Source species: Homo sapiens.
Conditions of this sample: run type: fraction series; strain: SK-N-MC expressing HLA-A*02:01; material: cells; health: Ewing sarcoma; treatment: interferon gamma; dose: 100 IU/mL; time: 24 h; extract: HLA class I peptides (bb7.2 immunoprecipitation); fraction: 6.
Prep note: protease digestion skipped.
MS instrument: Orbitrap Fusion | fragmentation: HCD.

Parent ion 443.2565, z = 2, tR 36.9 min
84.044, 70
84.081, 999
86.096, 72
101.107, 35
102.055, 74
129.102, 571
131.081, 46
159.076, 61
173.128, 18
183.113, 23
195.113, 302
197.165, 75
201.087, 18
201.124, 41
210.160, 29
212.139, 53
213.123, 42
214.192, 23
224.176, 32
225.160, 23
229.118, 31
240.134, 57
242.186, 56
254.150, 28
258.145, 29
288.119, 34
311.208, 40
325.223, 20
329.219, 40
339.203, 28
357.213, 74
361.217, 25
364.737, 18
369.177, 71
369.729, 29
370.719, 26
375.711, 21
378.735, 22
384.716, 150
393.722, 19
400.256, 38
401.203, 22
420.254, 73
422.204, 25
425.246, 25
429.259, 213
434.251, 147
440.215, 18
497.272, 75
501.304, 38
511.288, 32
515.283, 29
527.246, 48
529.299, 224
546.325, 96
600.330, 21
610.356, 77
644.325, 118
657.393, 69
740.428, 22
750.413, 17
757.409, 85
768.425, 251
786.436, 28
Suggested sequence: KEVTAAPAV
Probability: 50%
Runners-up: KTAVEAPLG 45%
More than one peptide fits the precursor and some of the fragments.
Observed mass: 884.498 Da
Fragment assignments for the leading candidate: imm. K-NH3 84.081, b8 768.425, b5 529.299, b8 2+ 384.716, parent-H2O 2+ 434.251, y8 757.409, y7-H2O 610.356, b3 357.213, imm. E 102.055, imm. E-H2O 84.044, b2-H2O 240.134, a3 329.219, a5 501.304, a1 101.107, b5-H2O 511.288, b2 258.145, b3-H2O 339.203, a8 740.428, internal EVTA 401.203, b8-H2O 2+ 375.711, b6 600.330, b8-H2O 750.413